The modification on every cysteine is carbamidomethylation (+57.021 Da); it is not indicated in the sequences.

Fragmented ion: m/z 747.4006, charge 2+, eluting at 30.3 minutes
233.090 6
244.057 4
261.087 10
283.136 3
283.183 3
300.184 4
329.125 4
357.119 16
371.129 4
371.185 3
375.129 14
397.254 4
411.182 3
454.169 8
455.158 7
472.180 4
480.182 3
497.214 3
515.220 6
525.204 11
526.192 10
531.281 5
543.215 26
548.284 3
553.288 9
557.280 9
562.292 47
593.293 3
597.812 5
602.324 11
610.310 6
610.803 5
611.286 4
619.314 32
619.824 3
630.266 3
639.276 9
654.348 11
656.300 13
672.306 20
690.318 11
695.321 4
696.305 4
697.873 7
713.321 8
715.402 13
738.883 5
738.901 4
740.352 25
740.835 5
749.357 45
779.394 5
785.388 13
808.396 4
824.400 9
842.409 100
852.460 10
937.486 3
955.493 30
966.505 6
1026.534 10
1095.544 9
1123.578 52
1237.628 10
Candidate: VSLVENHLAGLEGR [0.90]
Modified residues: none | Calculated mass: 1492.7998 Da | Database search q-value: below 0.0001 | Precursor neutral mass: 1492.787 Da | Order taken from the database: G10-R14
Explained peaks:
| m/z | ion |
|---|---|
| 300.18 | b3 |
| 531.28 | y5 |
| 548.28 | y10^2 |
| 597.81 | y11^2 |
| 602.32 | y6 |
| 654.35 | y12^2 |
| 697.87 | y13^2 |
| 715.40 | y7 |
| 738.90 | p-NH3^2 |
| 779.39 | b7 |
| 852.46 | y8 |
| 966.51 | y9 |
| 1095.54 | y10 |

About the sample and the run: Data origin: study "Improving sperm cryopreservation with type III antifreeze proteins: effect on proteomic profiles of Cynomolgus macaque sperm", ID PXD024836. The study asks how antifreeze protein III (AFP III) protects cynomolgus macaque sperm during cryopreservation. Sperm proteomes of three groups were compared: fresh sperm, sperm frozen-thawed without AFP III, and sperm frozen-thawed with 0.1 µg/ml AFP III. Experimental condition: organism: Macaca fascicularis; material: sperm. Digestion of the proteins employed trypsin. Acquisition instrument: timsTOF Pro.